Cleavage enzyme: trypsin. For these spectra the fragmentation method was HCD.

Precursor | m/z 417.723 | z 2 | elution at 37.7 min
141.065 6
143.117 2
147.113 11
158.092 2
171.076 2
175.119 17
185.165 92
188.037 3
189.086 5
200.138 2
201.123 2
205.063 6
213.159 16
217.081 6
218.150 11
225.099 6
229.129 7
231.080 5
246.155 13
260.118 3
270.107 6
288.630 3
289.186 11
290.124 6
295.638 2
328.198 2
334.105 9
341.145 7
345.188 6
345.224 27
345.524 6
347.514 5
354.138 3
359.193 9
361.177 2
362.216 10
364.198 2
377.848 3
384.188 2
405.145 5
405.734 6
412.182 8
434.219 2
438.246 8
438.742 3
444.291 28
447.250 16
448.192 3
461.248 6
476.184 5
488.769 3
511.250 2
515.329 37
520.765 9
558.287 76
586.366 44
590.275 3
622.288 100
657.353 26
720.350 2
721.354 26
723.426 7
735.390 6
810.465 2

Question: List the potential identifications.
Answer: LVGM(+15.99)EAAK
Match probability: 0.99

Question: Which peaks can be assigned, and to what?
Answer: {"147.113": "y1", "185.165": "a2", "200.138": "y2-H2O", "201.123": "y2-NH3", "213.159": "b2", "218.150": "y2", "289.186": "y3", "334.105": "internal GM(+15.99)E", "361.177": "y7++", "405.145": "internal GM(+15.99)EA", "558.287": "y6-CH4SO", "622.288": "y6", "657.353": "y7-CH4SO", "721.354": "y7"}

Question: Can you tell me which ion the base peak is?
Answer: What appears at m/z 622.288 is y6, namely the last 6 residues (GMEAAK), charge 1+.

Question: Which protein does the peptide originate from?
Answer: Large ribosomal subunit protein uL18 (rplR, Q6MJ28, Bdellovibrio bacteriovorus), residues 77 to 84.

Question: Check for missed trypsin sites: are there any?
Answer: It has none.

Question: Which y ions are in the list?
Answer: y1, y2, y3, y6 and y7.